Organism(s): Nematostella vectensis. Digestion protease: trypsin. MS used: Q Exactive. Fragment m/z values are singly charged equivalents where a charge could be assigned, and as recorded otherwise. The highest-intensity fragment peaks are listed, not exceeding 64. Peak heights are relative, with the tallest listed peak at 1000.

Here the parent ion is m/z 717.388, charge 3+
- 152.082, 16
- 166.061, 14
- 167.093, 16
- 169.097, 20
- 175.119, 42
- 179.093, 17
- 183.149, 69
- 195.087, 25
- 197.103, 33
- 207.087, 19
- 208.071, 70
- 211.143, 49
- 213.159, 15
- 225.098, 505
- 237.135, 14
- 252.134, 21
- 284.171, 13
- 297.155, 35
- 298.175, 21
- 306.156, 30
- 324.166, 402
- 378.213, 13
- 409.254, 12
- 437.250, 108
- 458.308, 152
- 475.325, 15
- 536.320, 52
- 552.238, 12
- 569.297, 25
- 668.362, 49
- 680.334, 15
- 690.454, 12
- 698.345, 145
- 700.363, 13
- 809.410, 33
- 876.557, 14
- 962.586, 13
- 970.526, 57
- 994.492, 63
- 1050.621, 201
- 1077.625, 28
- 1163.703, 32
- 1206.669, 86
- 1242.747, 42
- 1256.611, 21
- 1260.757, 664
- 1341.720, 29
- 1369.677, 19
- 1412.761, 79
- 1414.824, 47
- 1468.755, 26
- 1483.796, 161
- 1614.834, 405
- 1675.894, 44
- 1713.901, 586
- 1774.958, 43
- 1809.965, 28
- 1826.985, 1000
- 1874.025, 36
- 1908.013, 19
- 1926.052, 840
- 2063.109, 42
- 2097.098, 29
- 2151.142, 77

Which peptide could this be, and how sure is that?
SHVIVMAATNRPNSVDVALR - 99%

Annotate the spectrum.
1826.985,y17
1926.052,y18
1713.901,y16
225.098,b2
1614.834,y15
324.166,b3
1483.796,y14
458.308,y4
437.250,b4
1412.761,y13
970.526,y9
536.320,b5
175.119,y1
2063.109,y19
197.103,a2
306.156,b3-H2O
1341.720,y12
1809.965,y17-NH3
207.087,b2-H2O
213.159,internal-VI
237.135,internal-HV
409.254,a4

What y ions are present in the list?
y1, y4, y9, y12, y13, y14, y15, y16, y17, y18 and y19.

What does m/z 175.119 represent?
At m/z 175.119: y1, corresponding to the last residue (R), charge 1+.

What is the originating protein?
vesicle-fusing ATPase (NEMVEDRAFT_v1g190325, A7SJ61), residues 334 to 353.